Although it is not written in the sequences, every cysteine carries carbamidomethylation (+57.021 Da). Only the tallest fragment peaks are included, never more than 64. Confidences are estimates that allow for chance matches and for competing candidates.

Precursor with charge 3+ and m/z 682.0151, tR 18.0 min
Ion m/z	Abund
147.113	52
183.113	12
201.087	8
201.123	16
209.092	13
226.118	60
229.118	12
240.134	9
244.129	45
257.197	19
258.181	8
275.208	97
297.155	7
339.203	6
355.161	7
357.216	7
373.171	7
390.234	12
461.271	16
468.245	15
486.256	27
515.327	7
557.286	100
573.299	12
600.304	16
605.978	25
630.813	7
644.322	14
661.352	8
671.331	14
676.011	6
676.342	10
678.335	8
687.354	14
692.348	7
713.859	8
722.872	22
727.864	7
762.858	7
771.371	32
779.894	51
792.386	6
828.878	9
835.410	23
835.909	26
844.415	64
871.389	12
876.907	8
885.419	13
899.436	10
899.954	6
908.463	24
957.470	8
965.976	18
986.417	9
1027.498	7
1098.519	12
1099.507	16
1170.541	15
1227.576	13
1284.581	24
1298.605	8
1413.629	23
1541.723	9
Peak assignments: 147.113 [y1+ +K], 275.208 [y2+ +K], 390.234 [y3+ +D], 461.271 [y4+ +A], 661.352 [y6+ +AE], 573.299 [y10++], 630.813 [y11++ +D], 687.354 [y12++ +I], 722.872 [y13++ +A], 779.894 [y14++ +N], 844.415 [y15++ +E], 908.463 [y16++ +K], 605.978 [y16+++], 965.976 [y17++ +D], 229.118 [b2+ +LD], 357.216 [b3+ +K], 486.256 [b4+ +E], 600.304 [b5+ +N], 671.331 [b6+ +A], 692.348 [b12++], 727.864 [b13++ +A], 792.386 [b14++ +E], 885.419 [b16++ +AD], 257.197 [y2-H2O+], 258.181 [y2-NH3+], 644.322 [y6-NH3+], 835.410 [y15-H2O++], 835.909 [y15-NH3++], 899.954 [y16-NH3++], 957.470 [y17-NH3++], 339.203 [b3-H2O+], 468.245 [b4-H2O+], 876.907 [b16-NH3++], 201.123 [a2+], 676.011 [p-H2O+++], 676.342 [p-NH3+++], 201.087 [internal AE], 244.129 [internal DK], 355.161 [internal DKE-H2O], 373.171 [internal DKE]
Rank 1: LDKENAIDRAEQAEADKK [tentative, 50%]; or LDKENALDRAEQAEADKK [tentative, 50%]

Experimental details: Organism of origin: Homo sapiens. The sample: material: lung tissue; clinical group: adjacent non-tumor lung; method: label-free LC-MS/MS, Q Exactive, basic reversed-phase fractionation; fraction: bRPLC fraction 10. The peptides come from proteins digested with trypsin. The peptide ions were fragmented by HCD.